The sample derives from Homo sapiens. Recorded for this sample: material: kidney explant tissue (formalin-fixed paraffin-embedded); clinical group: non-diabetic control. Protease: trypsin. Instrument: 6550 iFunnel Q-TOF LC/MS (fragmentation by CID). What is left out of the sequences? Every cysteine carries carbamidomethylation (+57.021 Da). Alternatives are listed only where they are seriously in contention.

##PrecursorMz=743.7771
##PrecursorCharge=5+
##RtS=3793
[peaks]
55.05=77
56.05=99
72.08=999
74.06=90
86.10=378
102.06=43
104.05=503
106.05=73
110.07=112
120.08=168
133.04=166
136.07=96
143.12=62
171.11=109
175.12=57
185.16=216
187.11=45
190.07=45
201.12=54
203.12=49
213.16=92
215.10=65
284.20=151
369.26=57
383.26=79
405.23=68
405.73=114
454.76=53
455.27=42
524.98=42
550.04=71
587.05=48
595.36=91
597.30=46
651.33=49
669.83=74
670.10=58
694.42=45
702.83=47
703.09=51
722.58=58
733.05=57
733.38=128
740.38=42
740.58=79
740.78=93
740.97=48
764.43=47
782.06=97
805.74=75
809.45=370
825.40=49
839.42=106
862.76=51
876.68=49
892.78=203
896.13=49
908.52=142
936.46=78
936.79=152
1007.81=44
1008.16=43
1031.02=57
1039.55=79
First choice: no peptide assigned
Precursor neutral mass: 3713.849 Da